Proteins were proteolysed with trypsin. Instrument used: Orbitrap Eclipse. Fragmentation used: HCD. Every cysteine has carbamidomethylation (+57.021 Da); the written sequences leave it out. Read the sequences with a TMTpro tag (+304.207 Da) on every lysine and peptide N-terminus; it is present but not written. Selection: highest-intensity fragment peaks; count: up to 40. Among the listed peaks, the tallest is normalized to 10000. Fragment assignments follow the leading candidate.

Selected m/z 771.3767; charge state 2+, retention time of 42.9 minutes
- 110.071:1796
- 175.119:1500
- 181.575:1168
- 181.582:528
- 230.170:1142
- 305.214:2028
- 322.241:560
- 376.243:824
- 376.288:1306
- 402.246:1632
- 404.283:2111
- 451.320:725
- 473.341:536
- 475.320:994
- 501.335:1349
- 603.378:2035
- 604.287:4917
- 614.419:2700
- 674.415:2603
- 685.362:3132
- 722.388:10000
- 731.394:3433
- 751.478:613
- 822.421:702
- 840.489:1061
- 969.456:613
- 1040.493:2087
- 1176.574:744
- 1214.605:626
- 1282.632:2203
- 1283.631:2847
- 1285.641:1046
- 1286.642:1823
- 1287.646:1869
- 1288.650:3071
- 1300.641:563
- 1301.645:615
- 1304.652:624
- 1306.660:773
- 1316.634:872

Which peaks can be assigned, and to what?
175.119 -> y1; 604.287 -> y5; 404.283 -> b1; 475.320 -> b2; 603.378 -> b3; 674.415 -> b4; 969.456 -> y9-H3PO4; 1040.493 -> y10-H3PO4; 840.489 -> b6-H3PO4; 376.288 -> a1; 722.388 -> parent-H3PO4++; 305.214 -> cleaved tag

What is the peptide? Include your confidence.
VAQAPS(+79.97)PCTAR 99%